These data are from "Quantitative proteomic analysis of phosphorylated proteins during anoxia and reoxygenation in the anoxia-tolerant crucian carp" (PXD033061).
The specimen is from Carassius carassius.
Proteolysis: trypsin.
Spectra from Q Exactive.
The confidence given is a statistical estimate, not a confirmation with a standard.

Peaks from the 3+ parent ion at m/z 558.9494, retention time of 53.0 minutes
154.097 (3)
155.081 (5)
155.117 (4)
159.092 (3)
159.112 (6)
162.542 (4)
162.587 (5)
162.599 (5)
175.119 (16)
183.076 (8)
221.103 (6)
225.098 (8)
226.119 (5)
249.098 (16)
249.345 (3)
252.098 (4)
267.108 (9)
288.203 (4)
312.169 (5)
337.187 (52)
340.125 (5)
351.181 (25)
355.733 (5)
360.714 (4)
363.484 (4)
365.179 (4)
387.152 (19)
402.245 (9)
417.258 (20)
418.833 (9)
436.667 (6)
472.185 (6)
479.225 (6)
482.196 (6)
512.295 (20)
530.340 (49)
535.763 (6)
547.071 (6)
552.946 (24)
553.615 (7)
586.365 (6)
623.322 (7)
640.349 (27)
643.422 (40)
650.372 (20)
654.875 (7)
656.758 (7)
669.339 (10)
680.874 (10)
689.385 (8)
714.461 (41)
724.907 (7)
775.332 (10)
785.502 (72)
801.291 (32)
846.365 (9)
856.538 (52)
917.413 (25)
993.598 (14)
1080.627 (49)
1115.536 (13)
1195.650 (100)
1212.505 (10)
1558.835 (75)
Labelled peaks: 417.258 (y(3) +NRK), 530.340 (y(4) +L), 643.422 (y(5) +L), 714.461 (y(6) +A), 785.502 (y(7) +A), 856.538 (y(8) +A), 993.598 (y(9) +H), 1080.627 (y(10) +S), 1195.650 (y(11) +D), 654.875 (y(12)++ +L), 689.385 (y(13)-H3PO4++), 724.907 (y(14)-H3PO4++), 183.076 (b(2)-NH3), 801.291 (b(7)-H2O), 436.667 (b(8)-H2O++), 472.185 (b(9)-H2O++), 552.946 (prec-H2O+++), 225.098 (int. SH), 340.125 (int. DSH), 351.181 (int. HAAA)
Match: QAS[Phospho]LDSHAAALLNRK (99%)
Mods: phosphorylation on S3 | Molecular formula: C67H116N23O25P | Matched intensity: 54% | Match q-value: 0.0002 | From protein: Phosphoinositide phospholipase C (LOC113097250, A0A6P6PBC4) | Residues: 928-942 | Order not fixed by the main ion series: Q1-S3, N13-K15